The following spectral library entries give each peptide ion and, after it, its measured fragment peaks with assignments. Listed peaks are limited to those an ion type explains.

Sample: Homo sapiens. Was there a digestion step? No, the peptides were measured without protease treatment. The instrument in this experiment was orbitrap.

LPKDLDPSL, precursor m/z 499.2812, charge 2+
* 132.10 <80> [y1]
* 183.15 <25> [a2]
* 201.12 <12> [y2-H2O]
* 211.14 <13> [b2]
* 219.13 <25> [y2]
* 298.18 <8> [y3-H2O]
* 316.19 <27> [y3]
* 339.24 <7> [b3]
* 341.18 <13> [internal-PKD]
* 385.21 <8> [y7-H2O++]
* 454.27 <30> [b4]
* 472.24 <28> [internal-KDLD]
* 539.36 <8> [a5]
* 567.35 <16> [b5]
* 569.29 <100> [internal-PKDLD]
* 664.37 <14> [b6-H2O]
* 666.35 <39> [internal-PKDLDP]
* 682.38 <89> [b6]
* 769.41 <10> [y7-H2O]
* 848.46 <10> [b8-H2O]
* 866.46 <30> [b8]
* 884.48 <19> [y8]
Est. probability: 99%

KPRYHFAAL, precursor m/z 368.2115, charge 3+
* 84.08 <50> [immonium K-NH3]
* 86.10 <75> [immonium L/I]
* 110.07 <6> [immonium H]
* 120.08 <100> [immonium F]
* 132.10 <23> [y1]
* 136.08 <10> [immonium Y]
* 226.15 <5> [b2]
* 341.69 <4> [b5++]
* 382.26 <4> [b3]
* 406.22 <4> [b6-H2O++]
* 486.27 <11> [b8++]
* 772.39 <4> [internal-PRYHFA]
* 829.44 <12> [b6]
* 900.48 <22> [b7]
Est. probability: 99%

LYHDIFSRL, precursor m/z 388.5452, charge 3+
* 120.08 <68> [immonium F]
* 132.10 <2> [y1]
* 136.08 <30> [immonium Y]
* 244.14 <2> [internal-SR]
* 249.16 <4> [a2]
* 253.09 <41> [internal-HD]
* 271.18 <7> [y2-NH3]
* 273.14 <17> [internal-YH-CO]
* 288.20 <3> [y2]
* 301.13 <44> [internal-YH]
* 358.21 <4> [y3-NH3]
* 366.18 <3> [internal-HDI]
* 375.24 <41> [y3]
* 391.21 <3> [internal-FSR]
* 414.21 <9> [b3]
* 416.16 <25> [internal-YHD]
* 501.25 <3> [a4]
* 504.29 <3> [y4-H2O]
* 522.31 <59> [y4]
* 529.24 <32> [b4]
* 635.39 <41> [y5]
* 732.41 <3> [y6-H2O]
* 750.42 <100> [y6]
* 887.48 <48> [y7]
* 1015.50 <6> [b8-NH3]
* 1050.54 <4> [y8]
Est. probability: 99%